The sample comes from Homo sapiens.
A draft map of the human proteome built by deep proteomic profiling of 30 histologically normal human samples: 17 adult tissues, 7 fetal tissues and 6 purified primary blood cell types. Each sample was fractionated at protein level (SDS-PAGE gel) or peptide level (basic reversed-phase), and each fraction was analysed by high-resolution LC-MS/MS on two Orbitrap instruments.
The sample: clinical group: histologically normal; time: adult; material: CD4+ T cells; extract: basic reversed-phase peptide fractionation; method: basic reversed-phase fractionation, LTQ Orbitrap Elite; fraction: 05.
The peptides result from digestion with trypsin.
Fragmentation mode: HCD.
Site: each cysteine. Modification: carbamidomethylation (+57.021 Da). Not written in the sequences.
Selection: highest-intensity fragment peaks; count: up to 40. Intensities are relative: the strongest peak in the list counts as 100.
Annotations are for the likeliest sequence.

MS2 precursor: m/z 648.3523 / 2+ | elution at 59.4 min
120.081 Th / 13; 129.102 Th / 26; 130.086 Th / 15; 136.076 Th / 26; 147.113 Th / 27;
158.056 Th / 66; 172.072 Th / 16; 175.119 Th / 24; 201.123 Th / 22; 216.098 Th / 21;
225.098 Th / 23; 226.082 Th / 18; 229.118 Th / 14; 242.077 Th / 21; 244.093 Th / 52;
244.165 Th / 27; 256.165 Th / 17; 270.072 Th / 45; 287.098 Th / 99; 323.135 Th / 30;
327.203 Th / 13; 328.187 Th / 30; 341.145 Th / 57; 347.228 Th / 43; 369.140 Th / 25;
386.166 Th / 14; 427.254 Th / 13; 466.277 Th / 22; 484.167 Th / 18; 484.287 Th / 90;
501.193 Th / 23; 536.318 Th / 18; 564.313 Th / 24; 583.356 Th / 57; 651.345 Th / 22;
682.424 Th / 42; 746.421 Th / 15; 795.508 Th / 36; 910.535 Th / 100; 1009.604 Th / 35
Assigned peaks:
ion	m/z
y1	147.113
y3	347.228
y4	484.287
y5	583.356
y6	682.424
y7	795.508
y8	910.535
y9	1009.604
b1	158.056
b2	287.098
b3	386.166
b4	501.193
y1-H2O	129.102
y1-NH3	130.086
y4-H2O	466.277
b2-NH3	270.072
b3-NH3	369.140
b4-NH3	484.167
internal-SL	201.123
internal-HS	225.098
internal-EV	229.118
internal-VDL	328.187
internal-VDLV	427.254
ID: (carb)-NEVDLVVHSLK
Posterior probability: 0.99
Molecular formula: C56H94N16O19; Intensity explained: 68%; Protein: Porphobilinogen deaminase (HMBS, P08397); Taxon: Homo sapiens